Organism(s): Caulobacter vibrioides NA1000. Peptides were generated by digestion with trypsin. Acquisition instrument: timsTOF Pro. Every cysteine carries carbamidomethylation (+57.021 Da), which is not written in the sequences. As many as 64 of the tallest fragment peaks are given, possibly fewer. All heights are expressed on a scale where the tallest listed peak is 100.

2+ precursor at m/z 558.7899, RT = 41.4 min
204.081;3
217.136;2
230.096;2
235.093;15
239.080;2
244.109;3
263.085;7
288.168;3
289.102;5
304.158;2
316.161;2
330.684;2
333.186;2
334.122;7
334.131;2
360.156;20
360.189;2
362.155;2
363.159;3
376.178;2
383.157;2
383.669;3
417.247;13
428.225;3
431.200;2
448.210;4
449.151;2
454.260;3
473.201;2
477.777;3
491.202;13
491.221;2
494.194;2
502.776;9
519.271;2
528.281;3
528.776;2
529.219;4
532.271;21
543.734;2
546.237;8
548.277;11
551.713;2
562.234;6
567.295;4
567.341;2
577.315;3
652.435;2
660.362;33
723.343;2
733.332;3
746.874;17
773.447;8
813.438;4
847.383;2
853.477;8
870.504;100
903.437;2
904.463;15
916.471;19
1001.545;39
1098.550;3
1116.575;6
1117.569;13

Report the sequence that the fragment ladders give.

Precursor (2+) at m/z 558.7899: neutral mass 1115.565 Da.

y-ion ladder, read starting at the C-terminus, from H2O plus a proton (19.018):
y2 304.158: +285.140 = possibly E + R, or V + W
y3 417.247: +113.089 = L/I
y4 532.271: +115.024 = D
y5 660.362: +128.091 = K
y6 773.447: +113.085 = L/I
y7 870.504: +97.057 = P
y8 1001.545: +131.041 = M
Remainder from the last y ion to MH+: 115.03 = D

Combined: DMPLKDL(285.140 Da). These steps give only the mass of each gap. Each L may be isoleucine.

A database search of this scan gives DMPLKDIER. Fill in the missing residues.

The gap of 285.140 is ER, calculated 285.144.
Peptide mass: 1115.564 Da (calculated).

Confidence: 99%
Annotated peaks: 870.504 y7, 1001.545 y8, 660.362 y5, 532.271 y4, 417.247 y3, 773.447 y6, 853.477 y7-NH3, 567.295 b5-H2O, 330.684 y5²⁺, 304.158 y2